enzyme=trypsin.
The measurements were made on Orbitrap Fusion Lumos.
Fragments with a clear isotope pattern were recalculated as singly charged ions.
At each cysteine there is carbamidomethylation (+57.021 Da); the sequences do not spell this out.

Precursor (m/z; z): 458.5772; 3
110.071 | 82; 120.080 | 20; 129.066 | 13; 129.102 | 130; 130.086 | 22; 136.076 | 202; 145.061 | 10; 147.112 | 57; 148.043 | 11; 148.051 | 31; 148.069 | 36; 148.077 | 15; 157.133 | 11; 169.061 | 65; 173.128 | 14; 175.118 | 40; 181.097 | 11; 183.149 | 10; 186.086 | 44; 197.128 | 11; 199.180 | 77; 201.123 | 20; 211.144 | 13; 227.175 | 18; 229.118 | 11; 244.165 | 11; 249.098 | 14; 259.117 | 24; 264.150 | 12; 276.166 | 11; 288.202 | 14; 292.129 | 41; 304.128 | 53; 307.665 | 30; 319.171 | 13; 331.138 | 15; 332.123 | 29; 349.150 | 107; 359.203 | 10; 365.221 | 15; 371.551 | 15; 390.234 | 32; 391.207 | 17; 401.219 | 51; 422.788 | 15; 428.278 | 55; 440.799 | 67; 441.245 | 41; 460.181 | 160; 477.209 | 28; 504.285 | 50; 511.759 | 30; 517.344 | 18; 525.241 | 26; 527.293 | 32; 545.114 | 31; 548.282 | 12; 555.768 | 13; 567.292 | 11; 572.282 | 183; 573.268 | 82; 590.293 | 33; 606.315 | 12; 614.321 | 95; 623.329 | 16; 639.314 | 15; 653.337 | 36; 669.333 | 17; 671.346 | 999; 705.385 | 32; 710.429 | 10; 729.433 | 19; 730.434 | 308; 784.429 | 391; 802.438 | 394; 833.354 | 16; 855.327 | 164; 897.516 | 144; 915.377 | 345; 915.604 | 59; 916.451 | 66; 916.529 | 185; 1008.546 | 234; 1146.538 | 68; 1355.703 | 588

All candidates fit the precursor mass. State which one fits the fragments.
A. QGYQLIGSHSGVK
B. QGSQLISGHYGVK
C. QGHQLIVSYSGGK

Choice A (QGYQLIGSHSGVK).

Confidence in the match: almost certain
Assigned peaks:
* 110.071 = imm. H
* 129.102 = y1-H2O
* 130.086 = y1-NH3
* 136.076 = imm. Y
* 145.061 = int. GS
* 147.112 = y1
* 169.061 = b2-NH3
* 186.086 = b2
* 199.180 = int. LI-CO
* 227.175 = int. LI
* 264.150 = y5²⁺
* 292.129 = int. YQ
* 307.665 = y6²⁺
* 331.138 = b3-H2O
* 332.123 = b3-NH3
* 349.150 = b3
* 390.234 = y4
* 460.181 = b4-NH3
* 477.209 = b4
* 504.285 = y10-H2O²⁺
* 527.293 = y5
* 555.768 = b11-H2O²⁺
* 572.282 = b5-H2O
* 573.268 = b5-NH3
* 590.293 = b5
* 614.321 = y6
* 623.329 = y12²⁺
* 653.337 = y7-H2O
* 671.346 = y7
* 784.429 = y8
* 897.516 = y9
* 1008.546 = y10-NH3